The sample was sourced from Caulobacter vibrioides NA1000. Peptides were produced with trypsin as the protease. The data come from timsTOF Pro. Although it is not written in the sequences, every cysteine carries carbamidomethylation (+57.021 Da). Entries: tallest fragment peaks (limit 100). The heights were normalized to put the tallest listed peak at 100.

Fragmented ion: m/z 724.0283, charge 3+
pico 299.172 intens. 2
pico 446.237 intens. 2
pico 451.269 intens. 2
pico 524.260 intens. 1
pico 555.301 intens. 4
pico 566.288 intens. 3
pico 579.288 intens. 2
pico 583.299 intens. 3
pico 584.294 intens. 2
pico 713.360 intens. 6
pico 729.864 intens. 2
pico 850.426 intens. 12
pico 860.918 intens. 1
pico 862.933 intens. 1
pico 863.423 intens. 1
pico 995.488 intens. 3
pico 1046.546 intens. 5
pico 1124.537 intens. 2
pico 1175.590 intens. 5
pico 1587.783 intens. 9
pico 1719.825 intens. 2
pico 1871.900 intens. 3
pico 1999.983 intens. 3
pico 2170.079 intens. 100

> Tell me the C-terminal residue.
R, arginine.

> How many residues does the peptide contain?
18 residues long.

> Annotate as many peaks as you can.
mz,ion
451.269,y3 +LYR
566.288,y4 +D
713.360,y5 +F
850.426,y6 +H
1046.546,y8 +PV
1175.590,y9 +E
1587.783,y13
862.933,y14^2+ +H
1871.900,y15 +F
1999.983,y16 +Q
299.172,b3 +AVQ
446.237,b4 +F
583.299,b5 +H
995.488,b9
1124.537,b10 +E
1719.825,b15
579.288,y9-H2O^2+
2170.079,parent

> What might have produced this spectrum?
- AVQFHPVTDEPVHFDLYR - secure, 99%

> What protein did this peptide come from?
Large ribosomal subunit protein bL25 (rplY, B8GZU9), residues 78 to 95.

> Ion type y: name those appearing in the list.
y3, y4, y5, y6, y8, y9, y13, y14, y15 and y16.

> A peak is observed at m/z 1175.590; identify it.
Identity of m/z 1175.590: y9 - the last 9 residues (EPVHFDLYR), charge 1+.

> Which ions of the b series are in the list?
b3, b4, b5, b9, b10 and b15.